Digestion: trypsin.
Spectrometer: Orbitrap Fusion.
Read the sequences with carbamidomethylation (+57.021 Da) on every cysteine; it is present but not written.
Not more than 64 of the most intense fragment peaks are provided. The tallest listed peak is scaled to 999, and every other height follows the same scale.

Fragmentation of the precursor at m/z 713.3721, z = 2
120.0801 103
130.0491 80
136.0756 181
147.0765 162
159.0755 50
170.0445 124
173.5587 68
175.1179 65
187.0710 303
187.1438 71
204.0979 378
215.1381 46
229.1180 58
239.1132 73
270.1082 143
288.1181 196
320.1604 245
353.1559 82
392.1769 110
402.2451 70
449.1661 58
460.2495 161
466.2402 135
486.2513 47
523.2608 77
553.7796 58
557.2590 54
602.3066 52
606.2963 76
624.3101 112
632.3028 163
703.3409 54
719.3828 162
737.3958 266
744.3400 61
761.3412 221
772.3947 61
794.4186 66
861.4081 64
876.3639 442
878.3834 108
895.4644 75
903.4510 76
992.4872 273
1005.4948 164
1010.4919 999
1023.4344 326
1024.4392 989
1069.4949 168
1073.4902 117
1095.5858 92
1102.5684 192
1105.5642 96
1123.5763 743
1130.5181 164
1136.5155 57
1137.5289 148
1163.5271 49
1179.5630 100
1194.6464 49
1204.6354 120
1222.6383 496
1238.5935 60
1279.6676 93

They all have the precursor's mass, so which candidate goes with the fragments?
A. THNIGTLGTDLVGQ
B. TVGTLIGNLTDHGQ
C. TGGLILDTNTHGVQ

Best fit: A
How many b and y ions match? 14 for A, 4 for B and 4 for C.

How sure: 99%
Peak labels: b10 = 1010.4919; b11 = 1123.5763; b12 = 1222.6383; y2 = 204.0979; y2-NH3 = 187.0710; b10-H2O = 992.4872; b7 = 737.3958; y1 = 147.0765; b7-H2O = 719.3828; b4 = 466.2402; b12-H2O = 1204.6354; b6 = 624.3101; b11-H2O = 1105.5642; b13 = 1279.6676; a11 = 1095.5858; b3 = 353.1559; y1-NH3 = 130.0491; b5 = 523.2608; b6-H2O = 606.2963; b9 = 895.4644; b2 = 239.1132; int(TL-CO) = 187.1438; b8 = 794.4186; b11-NH3++ = 553.7796; int(DL) = 229.1180; int(GT) = 159.0755; a12 = 1194.6464; int(TL) = 215.1381